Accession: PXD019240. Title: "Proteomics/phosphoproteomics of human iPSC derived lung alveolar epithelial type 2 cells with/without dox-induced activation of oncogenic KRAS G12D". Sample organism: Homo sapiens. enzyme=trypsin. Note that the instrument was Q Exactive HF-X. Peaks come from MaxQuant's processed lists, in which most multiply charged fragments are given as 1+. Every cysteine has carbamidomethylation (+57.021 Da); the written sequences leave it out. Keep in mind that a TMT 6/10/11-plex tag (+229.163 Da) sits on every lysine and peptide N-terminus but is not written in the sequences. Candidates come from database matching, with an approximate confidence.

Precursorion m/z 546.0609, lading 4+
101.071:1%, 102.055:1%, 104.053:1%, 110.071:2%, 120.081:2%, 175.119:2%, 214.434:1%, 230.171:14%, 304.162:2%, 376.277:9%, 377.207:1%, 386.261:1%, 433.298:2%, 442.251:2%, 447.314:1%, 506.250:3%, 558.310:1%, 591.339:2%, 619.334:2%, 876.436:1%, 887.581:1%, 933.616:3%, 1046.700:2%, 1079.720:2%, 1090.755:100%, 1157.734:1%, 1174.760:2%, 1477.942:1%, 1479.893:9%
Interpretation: M(ox)EIQEMQLKEAK (confidence 65%); or M(ox)ELQEMQLKEAK (confidence 35%)
Neutral mass: 2180.214 Da
Interpreted peaks under the best match: imm(Q) at 101.071, imm(E) at 102.055, imm(M) at 104.053, intact tag at 230.171, y(1) at 376.277, b(1) at 377.207, b(2)-CH4SO at 442.251, y(2) at 447.314, b(2) at 506.250, a(3) at 591.339, b(3) at 619.334, b(5) at 876.436, y(4) at 933.616, y(5) at 1046.700, y(6)-NH3 at 1157.734, y(6) at 1174.760